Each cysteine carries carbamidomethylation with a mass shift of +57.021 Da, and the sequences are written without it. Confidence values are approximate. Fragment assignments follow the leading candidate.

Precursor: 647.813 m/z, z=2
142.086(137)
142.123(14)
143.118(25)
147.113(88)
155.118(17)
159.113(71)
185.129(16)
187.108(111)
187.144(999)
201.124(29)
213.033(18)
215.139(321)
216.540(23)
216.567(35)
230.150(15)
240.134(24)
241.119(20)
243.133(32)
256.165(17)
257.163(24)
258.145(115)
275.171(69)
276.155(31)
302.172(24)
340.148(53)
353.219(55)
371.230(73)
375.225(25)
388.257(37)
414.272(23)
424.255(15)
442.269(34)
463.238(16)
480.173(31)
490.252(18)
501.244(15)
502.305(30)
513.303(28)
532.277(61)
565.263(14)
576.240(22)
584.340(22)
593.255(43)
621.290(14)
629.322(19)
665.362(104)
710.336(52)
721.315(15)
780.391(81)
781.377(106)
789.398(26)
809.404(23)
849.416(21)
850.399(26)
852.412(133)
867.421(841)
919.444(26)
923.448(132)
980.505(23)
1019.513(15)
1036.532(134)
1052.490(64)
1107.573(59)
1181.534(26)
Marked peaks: y(1) (147.113), y(6) (809.404), y(8) (1052.490), y(9) (1181.534), b(2) (243.133), b(3)-17 (340.148), a(2) (215.139)
Sequences that fit:
* IENEEQEYIK [45%]
* IEARCFQNEK [10%]
* something unlisted [45%]
Different peptides fit this precursor.
Observed mass: 1293.611 Da

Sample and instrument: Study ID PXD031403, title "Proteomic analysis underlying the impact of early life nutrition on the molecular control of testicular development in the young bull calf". Source organism: Bos taurus. For digestion, trypsin was used. The spectra come from Q Exactive, and fragmentation was by HCD.